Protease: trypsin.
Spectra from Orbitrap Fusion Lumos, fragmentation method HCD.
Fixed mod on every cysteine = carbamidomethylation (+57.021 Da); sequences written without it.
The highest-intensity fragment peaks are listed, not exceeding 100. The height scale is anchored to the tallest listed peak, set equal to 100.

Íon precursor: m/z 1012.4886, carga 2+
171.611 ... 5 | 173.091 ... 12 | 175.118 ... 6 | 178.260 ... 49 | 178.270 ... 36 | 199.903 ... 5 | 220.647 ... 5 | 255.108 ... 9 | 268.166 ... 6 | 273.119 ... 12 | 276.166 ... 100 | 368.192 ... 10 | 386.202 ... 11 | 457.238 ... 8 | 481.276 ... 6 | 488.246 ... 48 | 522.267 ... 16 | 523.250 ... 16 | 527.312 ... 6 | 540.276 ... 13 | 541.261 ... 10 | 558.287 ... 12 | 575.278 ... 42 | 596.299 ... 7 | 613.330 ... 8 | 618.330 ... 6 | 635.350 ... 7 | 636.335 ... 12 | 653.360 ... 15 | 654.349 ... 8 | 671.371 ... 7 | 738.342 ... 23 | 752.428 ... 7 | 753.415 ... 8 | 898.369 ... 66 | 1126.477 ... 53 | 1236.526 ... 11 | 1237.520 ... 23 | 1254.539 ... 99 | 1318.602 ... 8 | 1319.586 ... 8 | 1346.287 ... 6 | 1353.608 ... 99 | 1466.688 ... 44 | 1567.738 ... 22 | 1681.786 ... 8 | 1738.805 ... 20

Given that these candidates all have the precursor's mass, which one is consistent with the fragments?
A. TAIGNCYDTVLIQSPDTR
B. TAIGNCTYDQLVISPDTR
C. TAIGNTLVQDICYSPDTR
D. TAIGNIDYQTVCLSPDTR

The answer is C. Matched b and y ions stand at 9 for A, 9 for B, 17 for C and 9 for D.

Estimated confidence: firm, 99%
Ion assignments: [(276.166, "y2"), (1254.539, "y10"), (1353.608, "y11"), (898.369, "y7"), (1126.477, "y9"), (488.246, "y4"), (1466.688, "y12"), (575.278, "y5"), (1237.520, "y10-NH3"), (738.342, "y6"), (1567.738, "y13"), (1738.805, "y15"), (653.360, "b7-H2O"), (540.276, "b6-H2O"), (173.091, "b2"), (558.287, "b6"), (273.119, "GNT internal"), (386.202, "IGNT internal"), (1236.526, "y10-H2O"), (541.261, "b6-NH3"), (255.108, "GNT-H2O internal"), (1681.786, "y14"), (753.415, "b8-NH3"), (654.349, "b7-NH3"), (457.238, "b5"), (752.428, "b8-H2O"), (671.371, "b7"), (268.166, "b3-H2O"), (175.118, "y1")]